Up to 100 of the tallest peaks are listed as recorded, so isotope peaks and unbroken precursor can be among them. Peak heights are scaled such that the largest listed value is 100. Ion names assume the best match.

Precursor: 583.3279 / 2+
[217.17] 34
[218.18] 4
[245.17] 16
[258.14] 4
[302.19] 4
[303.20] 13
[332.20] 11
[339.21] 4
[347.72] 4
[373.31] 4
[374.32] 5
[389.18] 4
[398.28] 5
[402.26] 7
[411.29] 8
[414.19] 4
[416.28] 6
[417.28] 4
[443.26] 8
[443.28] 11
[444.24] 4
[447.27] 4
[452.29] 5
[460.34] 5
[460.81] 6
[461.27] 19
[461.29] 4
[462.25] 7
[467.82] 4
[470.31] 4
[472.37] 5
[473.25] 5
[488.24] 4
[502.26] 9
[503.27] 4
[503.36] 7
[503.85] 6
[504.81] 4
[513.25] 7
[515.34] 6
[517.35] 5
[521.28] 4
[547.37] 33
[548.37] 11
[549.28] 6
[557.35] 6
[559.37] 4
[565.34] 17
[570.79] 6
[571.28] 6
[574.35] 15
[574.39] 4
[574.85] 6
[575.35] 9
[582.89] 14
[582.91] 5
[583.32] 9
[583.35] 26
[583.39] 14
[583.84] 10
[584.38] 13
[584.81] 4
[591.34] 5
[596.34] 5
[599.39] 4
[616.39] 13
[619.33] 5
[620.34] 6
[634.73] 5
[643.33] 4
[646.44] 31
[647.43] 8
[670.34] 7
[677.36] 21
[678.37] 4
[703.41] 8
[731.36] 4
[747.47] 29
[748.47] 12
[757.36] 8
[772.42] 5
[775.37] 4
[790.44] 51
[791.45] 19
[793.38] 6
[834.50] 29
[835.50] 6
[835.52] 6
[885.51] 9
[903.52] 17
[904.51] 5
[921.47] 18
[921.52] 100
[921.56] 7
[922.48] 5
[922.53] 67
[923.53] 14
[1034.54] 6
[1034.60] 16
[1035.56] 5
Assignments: 921.52 = y9, 217.17 = a2, 547.37 = y5, 646.44 = y6, 834.50 = y8, 747.47 = y7, 461.27 = y9 2+ or b9 2+, 903.52 = y9-H2O or b9-H2O, 1034.60 = y10 or b10, 245.17 = b2 or y2, 574.35 = parent-H2O 2+, 748.47 = y7 isotope, 332.20 = b3, 548.37 = y5 isotope, 443.28 = y4-NH3, 502.26 = b5-H2O, 647.43 = y6 isotope, 835.50 = y8 isotope, 793.38 = b8, 619.33 = b6, 591.34 = a6, 460.34 = y4, 444.24 = y4-NH3 isotope, 373.31 = y3, 775.37 = b8-H2O, 503.27 = b5-H2O isotope
Potential peptides:
* MLSSTVSSKIL | 99%
Chemical formula: C50H92N12O17S; Theoretical neutral mass: 1164.6424 Da; Cleavages seen: 7 of 10; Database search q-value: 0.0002; Protein: Phosphopentomutase (PGM2, Q96G03); Measured neutral mass: 1164.641 Da; Order not fixed by the main ion series: M1-L2, K9-L11

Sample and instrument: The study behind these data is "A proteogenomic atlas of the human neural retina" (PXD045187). The specimen is from Homo sapiens. Conditions of this sample: material: neural retina; clinical group: healthy (no visual impairment). The proteins had been digested by chymotrypsin. Instrument for these spectra: timsTOF Pro 2. The fragment scans are low resolution (about ±0.5 m/z).